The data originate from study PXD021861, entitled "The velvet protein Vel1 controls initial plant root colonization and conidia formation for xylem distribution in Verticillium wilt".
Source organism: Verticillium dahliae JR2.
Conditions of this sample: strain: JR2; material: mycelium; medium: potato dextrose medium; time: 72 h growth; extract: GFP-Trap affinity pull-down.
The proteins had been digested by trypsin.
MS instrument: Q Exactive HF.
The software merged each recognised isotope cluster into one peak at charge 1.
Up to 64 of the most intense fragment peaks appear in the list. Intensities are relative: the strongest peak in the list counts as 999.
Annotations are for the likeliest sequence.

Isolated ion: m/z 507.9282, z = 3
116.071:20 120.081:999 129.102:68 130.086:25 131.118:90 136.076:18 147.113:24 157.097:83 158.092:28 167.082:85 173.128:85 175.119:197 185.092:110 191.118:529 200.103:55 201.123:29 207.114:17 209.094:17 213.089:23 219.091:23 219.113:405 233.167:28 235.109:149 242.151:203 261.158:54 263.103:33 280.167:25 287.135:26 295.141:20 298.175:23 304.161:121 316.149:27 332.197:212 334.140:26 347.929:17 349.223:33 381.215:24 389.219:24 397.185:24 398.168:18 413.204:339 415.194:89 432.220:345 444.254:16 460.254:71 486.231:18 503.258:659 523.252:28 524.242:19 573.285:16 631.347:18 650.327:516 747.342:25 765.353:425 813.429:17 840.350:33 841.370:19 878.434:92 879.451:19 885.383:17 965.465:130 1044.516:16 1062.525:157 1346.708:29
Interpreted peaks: 120.081 (immonium F), 157.097 (int PS-CO), 158.092 (y1-NH3), 167.082 (int PS-H2O), 173.128 (int SL-CO), 175.119 (y1), 185.092 (int PS), 191.118 (a2), 200.103 (int AQ), 201.123 (int SL), 219.113 (b2), 233.167 (int FL-CO), 235.109 (int DF-CO), 242.151 (int LQ), 261.158 (int FL), 263.103 (int DF), 280.167 (int PSL-H2O), 287.135 (y2-NH3), 298.175 (int PSL), 304.161 (y2), 316.149 (int SLD), 332.197 (b3), 334.140 (int DFA), 389.219 (int FLQ), 413.204 (int PSLD), 415.194 (y3-NH3), 432.220 (y3), 460.254 (b4), 486.231 (y4-NH3), 503.258 (y4), 523.252 (y9-NH3++), 650.327 (y5), 747.342 (y6-H2O), 765.353 (y6), 878.434 (y7), 965.465 (y8), 1044.516 (y9-H2O), 1062.525 (y9)
Top hit: AFLQPSLDFAQER
Assignment confidence: secure
Competing matches: nothing close
Backbone bonds with an ion: 11 of 12
From protein: Argininosuccinate synthase (BJF96_g8571, A0A2J8D106)